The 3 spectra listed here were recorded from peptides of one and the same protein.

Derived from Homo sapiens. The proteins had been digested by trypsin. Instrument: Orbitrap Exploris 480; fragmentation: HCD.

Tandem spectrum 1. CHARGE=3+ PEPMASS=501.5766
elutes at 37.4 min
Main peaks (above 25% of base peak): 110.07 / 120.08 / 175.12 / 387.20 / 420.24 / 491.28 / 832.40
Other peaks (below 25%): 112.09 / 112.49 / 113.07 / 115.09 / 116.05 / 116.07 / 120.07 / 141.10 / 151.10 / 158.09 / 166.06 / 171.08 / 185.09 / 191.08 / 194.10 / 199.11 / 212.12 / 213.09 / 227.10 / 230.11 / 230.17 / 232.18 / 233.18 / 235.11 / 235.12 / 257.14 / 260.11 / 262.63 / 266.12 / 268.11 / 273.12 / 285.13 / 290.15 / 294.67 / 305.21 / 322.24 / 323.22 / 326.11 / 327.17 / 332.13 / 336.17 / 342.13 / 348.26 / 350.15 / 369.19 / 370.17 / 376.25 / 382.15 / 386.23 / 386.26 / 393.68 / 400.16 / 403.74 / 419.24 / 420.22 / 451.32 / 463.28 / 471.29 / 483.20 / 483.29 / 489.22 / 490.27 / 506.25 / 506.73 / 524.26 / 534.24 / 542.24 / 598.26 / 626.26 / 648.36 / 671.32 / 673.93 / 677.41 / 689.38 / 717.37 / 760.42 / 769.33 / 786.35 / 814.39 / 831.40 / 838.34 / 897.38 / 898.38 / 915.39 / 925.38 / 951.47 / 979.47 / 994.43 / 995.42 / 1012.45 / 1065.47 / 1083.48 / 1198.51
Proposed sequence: [+304.2071]-DAPQ[+0.9840]DFHPDR 99%
Matched peaks:
imm H 110.07
imm R-NH3 112.09
imm F 120.08
y1-NH3 158.09
y1 175.12
internal PD-CO 185.09
y3 2+ 194.10
internal PQ[+0.9840]-CO 199.11
internal PD 213.09
internal PQ[+0.9840] 227.10
internal HP 235.12
internal FH-CO 257.14
y4 2+ 262.63
y2-NH3 273.12
internal FH 285.13
y2 290.15
cleaved tag 305.21
y5 2+ 336.17
internal PQ[+0.9840]D 342.13
internal HPD 350.15
y3-H2O 369.19
y3-NH3 370.17
y3 387.20
y6 2+ 393.68
internal DFH 400.16
b1 420.24
a2 463.28
b2 491.28
y4-H2O 506.25
y8 2+ 506.73
y4 524.26
y9 2+ 542.24
internal PQ[+0.9840]DFH 626.26
y5 671.32
a4 689.38
b4 717.37
y6-NH3 769.33
y6 786.35
b5-H2O 814.39
b5 832.40
y7-H2O 897.38
y7-NH3 898.38
y7 915.39
a6 951.47
b6 979.47
y8-H2O 994.43
y8-NH3 995.42
y8 1012.45
y9-H2O 1065.47
y9 1083.48

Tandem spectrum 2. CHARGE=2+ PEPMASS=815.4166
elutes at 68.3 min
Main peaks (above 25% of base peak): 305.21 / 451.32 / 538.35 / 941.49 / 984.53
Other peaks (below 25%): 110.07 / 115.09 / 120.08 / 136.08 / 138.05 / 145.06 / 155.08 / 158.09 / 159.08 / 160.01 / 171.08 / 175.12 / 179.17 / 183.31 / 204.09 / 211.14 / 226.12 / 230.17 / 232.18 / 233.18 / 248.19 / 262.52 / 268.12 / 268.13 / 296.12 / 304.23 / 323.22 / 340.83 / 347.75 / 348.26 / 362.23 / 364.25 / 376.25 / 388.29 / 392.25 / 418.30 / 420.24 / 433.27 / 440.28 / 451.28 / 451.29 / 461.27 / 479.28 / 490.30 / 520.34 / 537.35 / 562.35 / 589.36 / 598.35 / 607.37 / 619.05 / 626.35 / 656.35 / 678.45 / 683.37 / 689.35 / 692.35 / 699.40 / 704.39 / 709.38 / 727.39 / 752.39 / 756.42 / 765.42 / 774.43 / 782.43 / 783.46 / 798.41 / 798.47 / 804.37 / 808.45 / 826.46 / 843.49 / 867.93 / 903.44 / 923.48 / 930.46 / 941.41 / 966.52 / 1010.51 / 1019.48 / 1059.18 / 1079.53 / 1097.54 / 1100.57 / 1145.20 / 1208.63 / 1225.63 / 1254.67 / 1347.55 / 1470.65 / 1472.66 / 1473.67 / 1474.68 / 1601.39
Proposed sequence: [+304.2071]-SSFTVDC[+47.9847]SK[+304.2071] 90%
Matched peaks:
imm F 120.08
cleaved tag 305.21
a1 364.25
b1 392.25
a2 451.28
y1 451.32
b2-H2O 461.27
b2 479.28
y2-H2O 520.34
y2 538.35
a3 598.35
b3 626.35
y3 689.35
a4 699.40
b4-H2O 709.38
b4 727.39
a5 798.47
y4 804.37
b5-H2O 808.45
b5 826.46
y5 903.44
b6-H2O 923.48
b6 941.49

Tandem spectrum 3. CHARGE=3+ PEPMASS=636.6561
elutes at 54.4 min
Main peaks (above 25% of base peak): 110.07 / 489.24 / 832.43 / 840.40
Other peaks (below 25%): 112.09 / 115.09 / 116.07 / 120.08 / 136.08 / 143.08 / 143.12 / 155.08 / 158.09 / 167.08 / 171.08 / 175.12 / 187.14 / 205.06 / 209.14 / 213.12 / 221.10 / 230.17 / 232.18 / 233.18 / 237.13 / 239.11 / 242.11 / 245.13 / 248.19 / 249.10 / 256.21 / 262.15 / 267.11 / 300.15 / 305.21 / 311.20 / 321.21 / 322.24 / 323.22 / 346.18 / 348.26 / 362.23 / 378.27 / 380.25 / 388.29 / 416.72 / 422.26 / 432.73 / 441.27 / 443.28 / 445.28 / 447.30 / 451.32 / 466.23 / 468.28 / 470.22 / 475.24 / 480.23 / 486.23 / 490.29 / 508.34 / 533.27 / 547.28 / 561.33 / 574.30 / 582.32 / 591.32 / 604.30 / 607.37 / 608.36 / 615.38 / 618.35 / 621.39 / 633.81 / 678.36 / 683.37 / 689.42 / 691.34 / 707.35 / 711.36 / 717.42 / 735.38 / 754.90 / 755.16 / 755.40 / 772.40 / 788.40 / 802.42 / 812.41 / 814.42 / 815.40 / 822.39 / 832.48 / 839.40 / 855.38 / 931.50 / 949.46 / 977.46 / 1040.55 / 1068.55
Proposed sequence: [+304.2071]-YNEQ[+0.9840]HVPGSPFTAR 99%
Matched peaks:
imm H 110.07
imm R-NH3 112.09
imm F 120.08
imm Y 136.08
internal PG 155.08
y1-NH3 158.09
y1 175.12
internal HV-CO 209.14
internal HV 237.13
internal Q[+0.9840]H-CO 239.11
internal PGS 242.11
internal PF 245.13
internal Q[+0.9840]H 267.11
cleaved tag 305.21
internal PFT 346.18
y8 2+ 416.72
b1 468.28
b5-H2O 2+ 480.23
internal PGSPF 486.23
b5 2+ 489.24
y5-NH3 574.30
b2 582.32
y5 591.32
y6 678.36
a3 683.37
b3 711.36
y7 735.38
a4 812.41
y8-H2O 814.42
y8-NH3 815.40
b4-H2O 822.39
y8 832.43
b4 840.40
y9 931.50
a5 949.46
b5 977.46
y10 1068.55

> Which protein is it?
Filamin-A (FLNA, P21333).